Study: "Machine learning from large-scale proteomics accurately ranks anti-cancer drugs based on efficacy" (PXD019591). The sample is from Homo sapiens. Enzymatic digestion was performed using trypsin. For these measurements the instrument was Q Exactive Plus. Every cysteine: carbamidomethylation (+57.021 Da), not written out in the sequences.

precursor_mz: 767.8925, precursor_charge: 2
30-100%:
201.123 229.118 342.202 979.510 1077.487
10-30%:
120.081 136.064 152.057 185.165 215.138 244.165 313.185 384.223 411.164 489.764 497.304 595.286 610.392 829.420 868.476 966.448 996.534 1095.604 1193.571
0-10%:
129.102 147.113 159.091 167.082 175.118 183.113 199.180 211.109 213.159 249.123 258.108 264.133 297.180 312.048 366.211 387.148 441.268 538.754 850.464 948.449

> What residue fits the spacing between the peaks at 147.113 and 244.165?
It works out to 97.052, which fits proline (P) (residue mass 97.053).

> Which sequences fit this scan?
DILVQEELLAS[Phospho]PK
Probability correct: 99%

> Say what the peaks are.
229.118 [b2]; 201.123 [a2]; 342.202 [b3]; 1077.487 [y9-NH3]; 1095.604 [y10-H3PO4]; 384.223 [y4-H3PO4]; 868.476 [y8-H3PO4]; 996.534 [y9-H3PO4]; 185.165 [int LV-CO]; 244.165 [y2]; 313.185 [y3-H3PO4]; 595.286 [y5]; 1193.571 [y10]; 411.164 [y3]; 610.392 [y6-H3PO4]; 497.304 [y5-H3PO4]; 966.448 [y8]; 948.449 [y8-H2O]; 129.102 [y1-H2O]; 538.754 [y9-H2O++]; 213.159 [int LV]; 441.268 [b4]; 258.108 [int QE]; 147.113 [y1]; 211.109 [b2-H2O]; 387.148 [int QEE]